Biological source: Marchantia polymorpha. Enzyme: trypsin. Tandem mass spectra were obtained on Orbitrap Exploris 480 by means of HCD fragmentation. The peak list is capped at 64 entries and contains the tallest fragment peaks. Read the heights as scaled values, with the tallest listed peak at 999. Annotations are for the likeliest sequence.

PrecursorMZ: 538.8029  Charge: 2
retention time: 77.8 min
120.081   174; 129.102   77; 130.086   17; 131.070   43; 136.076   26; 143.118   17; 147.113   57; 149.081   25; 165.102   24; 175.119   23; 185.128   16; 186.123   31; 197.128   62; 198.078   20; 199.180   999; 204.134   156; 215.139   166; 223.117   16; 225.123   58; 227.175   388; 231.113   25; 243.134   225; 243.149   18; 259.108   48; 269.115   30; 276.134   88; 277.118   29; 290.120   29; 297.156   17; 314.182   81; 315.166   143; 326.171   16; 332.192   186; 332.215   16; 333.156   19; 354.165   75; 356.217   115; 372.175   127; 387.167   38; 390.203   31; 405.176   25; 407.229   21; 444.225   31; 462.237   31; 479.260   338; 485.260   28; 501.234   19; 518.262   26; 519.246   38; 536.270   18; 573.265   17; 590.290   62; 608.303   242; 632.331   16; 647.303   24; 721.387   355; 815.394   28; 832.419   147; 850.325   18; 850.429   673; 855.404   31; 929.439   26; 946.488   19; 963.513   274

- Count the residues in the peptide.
  The peptide is 9 residues long.

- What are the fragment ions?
  147.113 -> y1 | 204.134 -> y2 | 332.192 -> y3 | 479.260 -> y4 | 608.303 -> y5 | 721.387 -> y6 | 850.429 -> y7 | 963.513 -> y8 | 227.175 -> b2 | 356.217 -> b3 | 129.102 -> y1-H2O | 130.086 -> y1-NH3 | 186.123 -> y2-H2O | 314.182 -> y3-H2O | 315.166 -> y3-NH3 | 462.237 -> y4-NH3 | 590.290 -> y5-H2O | 832.419 -> y7-H2O | 946.488 -> y8-NH3 | 199.180 -> a2 | 215.139 -> internal LE-CO | 225.123 -> internal LE-H2O | 243.134 -> internal LE | 259.108 -> internal EF-H2O | 276.134 -> internal FQ | 277.118 -> internal EF | 333.156 -> internal FQG | 354.165 -> internal ELE-H2O | 372.175 -> internal ELE | 387.167 -> internal EFQ-H2O | 390.203 -> internal LEF | 405.176 -> internal EFQ | 485.260 -> internal LELE | 518.262 -> internal LEFQ | 519.246 -> internal ELEF | 120.081 -> imm F

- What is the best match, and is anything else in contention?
  ILELEFQGK (0.99)

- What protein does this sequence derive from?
  V-type proton ATPase catalytic subunit A (AXG93_3506s1250, A0A176VMB8), residues 227 to 235 (other genes whose proteins hold it: 1).

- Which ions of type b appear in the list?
  b2 and b3.